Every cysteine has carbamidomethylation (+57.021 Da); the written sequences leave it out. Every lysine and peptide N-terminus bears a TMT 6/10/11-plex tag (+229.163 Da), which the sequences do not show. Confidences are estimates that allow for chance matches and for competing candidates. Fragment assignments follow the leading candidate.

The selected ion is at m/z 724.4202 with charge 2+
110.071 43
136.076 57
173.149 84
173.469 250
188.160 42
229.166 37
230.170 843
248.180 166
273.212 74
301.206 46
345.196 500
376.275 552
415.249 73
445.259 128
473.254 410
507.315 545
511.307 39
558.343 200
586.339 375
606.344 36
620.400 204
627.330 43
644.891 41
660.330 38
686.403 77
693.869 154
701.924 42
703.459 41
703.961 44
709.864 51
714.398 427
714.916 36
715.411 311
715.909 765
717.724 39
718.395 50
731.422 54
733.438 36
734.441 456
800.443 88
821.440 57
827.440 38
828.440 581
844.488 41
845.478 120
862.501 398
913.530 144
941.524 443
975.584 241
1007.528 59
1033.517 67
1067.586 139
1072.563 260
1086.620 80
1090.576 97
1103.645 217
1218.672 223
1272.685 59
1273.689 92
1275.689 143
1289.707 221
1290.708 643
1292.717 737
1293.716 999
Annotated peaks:
* 230.170 = intact tag
* 345.196 = b1
* 376.275 = y1
* 445.259 = a2
* 473.254 = b2
* 507.315 = y2
* 558.343 = a3
* 586.339 = b3
* 620.400 = y3
* 686.403 = a4
* 714.398 = b4
* 715.411 = precursor-H2O^2
* 715.909 = precursor-NH3^2
* 734.441 = y4
* 800.443 = a5
* 828.440 = b5
* 845.478 = y5-NH3
* 862.501 = y5
* 913.530 = a6
* 941.524 = b6
* 975.584 = y6
* 1072.563 = b7
* 1086.620 = y7-NH3
* 1103.645 = y7
Likeliest peptide: DQLQNIMK (confidence 99%)
Mods: only the fixed ones
Precursor mass error: -0.8 ppm
Intensity explained: 62%
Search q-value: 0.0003
Protein: Signal recognition particle 54 kDa protein (CTHT_0050420, G0SD15)
Location: 333-340
Protein's organism: Chaetomium thermophilum
Stretches of unproven order: none

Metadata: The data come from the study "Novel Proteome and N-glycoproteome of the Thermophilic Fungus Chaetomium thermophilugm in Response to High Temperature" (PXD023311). Sample origin: Thermochaetoides thermophila. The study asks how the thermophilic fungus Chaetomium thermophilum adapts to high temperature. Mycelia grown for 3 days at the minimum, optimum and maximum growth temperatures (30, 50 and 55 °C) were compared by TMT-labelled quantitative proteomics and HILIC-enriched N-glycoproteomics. The sample: strain: CGMCC 3.17990; material: mycelium; medium: CCM medium; time: 3 days growth; temperature: 30, 50 and 55 °C mixed in one TMT set; fraction: 8. Protease: trypsin. The measurements used Q Exactive Plus as the mass spectrometer and HCD for fragmentation.